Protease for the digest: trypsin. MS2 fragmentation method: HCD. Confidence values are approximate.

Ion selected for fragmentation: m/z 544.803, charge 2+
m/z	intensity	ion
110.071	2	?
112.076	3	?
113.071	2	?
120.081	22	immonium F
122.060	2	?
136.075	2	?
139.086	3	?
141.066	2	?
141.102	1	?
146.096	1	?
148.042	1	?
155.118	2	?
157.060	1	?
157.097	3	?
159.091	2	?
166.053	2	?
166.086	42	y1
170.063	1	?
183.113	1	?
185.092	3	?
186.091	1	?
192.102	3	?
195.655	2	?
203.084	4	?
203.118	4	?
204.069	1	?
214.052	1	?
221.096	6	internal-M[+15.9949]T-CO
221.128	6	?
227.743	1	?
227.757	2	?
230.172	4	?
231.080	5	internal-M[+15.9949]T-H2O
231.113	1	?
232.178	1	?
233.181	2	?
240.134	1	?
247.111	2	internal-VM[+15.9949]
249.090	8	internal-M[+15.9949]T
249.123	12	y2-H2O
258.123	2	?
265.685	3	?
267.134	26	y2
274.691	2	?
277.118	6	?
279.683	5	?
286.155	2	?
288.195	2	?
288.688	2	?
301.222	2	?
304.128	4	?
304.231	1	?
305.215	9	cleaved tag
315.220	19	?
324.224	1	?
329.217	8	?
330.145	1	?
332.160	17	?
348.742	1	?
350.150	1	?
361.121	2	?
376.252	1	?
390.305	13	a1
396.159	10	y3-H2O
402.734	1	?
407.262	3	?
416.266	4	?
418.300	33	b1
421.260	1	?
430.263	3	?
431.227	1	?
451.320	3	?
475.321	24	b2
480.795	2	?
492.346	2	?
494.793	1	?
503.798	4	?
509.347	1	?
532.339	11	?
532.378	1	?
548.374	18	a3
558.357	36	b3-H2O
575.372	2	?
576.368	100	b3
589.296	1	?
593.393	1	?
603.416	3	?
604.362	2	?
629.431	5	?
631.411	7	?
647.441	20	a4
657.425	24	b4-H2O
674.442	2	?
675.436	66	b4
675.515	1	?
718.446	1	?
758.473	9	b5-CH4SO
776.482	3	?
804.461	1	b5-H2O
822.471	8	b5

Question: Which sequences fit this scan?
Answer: [+304.2071]-IGTVM[+15.9949]TF (99%)

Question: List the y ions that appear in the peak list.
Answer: y1 and y2.